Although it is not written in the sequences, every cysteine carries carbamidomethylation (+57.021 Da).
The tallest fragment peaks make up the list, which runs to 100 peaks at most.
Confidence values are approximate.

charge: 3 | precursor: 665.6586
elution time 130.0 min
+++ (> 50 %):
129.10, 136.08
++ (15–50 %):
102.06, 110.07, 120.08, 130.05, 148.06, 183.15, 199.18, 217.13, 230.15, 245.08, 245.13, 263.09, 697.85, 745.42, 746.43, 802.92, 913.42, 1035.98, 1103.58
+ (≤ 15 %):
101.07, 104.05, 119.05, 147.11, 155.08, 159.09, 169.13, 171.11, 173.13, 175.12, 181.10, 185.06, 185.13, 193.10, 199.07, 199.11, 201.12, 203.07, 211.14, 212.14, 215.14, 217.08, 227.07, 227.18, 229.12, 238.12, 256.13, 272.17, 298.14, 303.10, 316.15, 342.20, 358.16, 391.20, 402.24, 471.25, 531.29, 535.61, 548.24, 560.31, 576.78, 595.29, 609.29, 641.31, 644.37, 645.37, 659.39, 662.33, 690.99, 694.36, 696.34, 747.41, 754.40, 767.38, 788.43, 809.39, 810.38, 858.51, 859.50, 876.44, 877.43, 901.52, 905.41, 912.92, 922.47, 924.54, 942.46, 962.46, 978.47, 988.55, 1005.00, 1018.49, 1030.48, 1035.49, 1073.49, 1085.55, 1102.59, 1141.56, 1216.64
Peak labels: 147.11 y1, 595.29 y5, 694.36 y6, 809.39 y7, 922.47 y8, 942.46 b8, 1073.49 b9, 129.10 y1-H2O, 1035.49 y9-H2O, 697.85 y13-NH3^2, 102.06 immonium E, 104.05 immonium M, 136.08 immonium Y
Potential peptides:
1) YYKETSGLMLDVGPYMK (90%)
Molecular formula: C91H139N19O27S2 | Explained intensity: 26% | Bonds covered: 6 of 16 | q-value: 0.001 | Protein: Phospholysine phosphohistidine inorganic pyrophosphate phosphatase (LHPP, Q9H008) | Protein positions: 158-174

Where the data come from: The sample originates from Homo sapiens. Recorded for this sample: material: brain tissue; clinical group: idiopathic Parkinson's disease. Cleaved with trypsin. The spectra come from Q Exactive HF, and fragmentation was by HCD.